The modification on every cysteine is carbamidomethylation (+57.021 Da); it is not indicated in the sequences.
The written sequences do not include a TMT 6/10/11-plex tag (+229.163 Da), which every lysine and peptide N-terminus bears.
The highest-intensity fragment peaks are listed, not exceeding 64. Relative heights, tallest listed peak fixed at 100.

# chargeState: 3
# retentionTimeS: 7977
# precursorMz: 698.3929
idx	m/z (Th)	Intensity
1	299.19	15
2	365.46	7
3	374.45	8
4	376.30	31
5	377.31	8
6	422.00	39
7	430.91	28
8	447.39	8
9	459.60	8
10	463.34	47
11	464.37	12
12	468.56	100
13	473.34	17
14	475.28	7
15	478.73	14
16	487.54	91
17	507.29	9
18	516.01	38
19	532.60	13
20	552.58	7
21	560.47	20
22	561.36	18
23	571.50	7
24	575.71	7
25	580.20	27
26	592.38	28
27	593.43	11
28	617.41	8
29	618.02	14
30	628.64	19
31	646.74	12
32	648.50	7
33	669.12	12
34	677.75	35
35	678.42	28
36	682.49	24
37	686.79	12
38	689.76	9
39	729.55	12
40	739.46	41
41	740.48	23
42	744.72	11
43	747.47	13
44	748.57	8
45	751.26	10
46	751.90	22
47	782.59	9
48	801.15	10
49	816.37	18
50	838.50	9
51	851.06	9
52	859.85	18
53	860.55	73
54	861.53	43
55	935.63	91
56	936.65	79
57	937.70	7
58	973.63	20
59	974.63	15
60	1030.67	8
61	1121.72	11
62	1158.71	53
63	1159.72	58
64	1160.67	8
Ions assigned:
| m/z | ion |
|---|---|
| 376.30 | y1 |
| 463.34 | y2 |
| 592.38 | y3 |
| 739.46 | y4 |
| 838.50 | y5 |
| 935.63 | y6 |
| 468.56 | y6²⁺ |
| 532.60 | y7²⁺ |
| 617.41 | y9²⁺ |
| 747.47 | b6 |
| 374.45 | b6²⁺ |
| 860.55 | b7 |
| 973.63 | b8 |
| 487.54 | b8²⁺ |
| 1030.67 | b9 |
| 516.01 | b9²⁺ |
| 1158.71 | b10 |
| 580.20 | b10²⁺ |
| 628.64 | b11²⁺ |
| 677.75 | b12²⁺ |
| 859.85 | b15²⁺ |
| 669.12 | b12-H2O²⁺ |
| 377.31 | y1 13C |
| 464.37 | y2 13C |
| 593.43 | y3 13C |
| 740.48 | y4 13C |
| 861.53 | b7 13C |
| 974.63 | b8 13C |
Rank 1: SATGNSILGQPVFESK
Confidence in the match: 99%
Monoisotopic mass: 2092.1570 Da
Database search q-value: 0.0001
Source protein: GTPase IMAP family member 5 (GIMAP5, Q96F15)
Location: 41-56
Order taken from the database: S1-S6

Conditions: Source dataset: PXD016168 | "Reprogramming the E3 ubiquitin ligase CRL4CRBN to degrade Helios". Organism of origin: Homo sapiens. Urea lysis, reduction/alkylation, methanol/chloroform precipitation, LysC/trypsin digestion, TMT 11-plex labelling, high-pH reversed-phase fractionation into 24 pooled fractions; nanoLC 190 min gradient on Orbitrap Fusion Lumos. Sample conditions: run type: fraction series; strain: Jurkat; material: cells; health: T-cell acute lymphoblastic leukemia cell line; time: 4 hours; tmt channels: vehicle (DMSO) x3, ALV1 1 µM, ALV2 1 µM; fraction: 21. Proteolysis: trypsin. Mass spectrometer: Orbitrap Fusion Lumos. Fragmentation method: CID. Fragment tolerance: 0.5 m/z.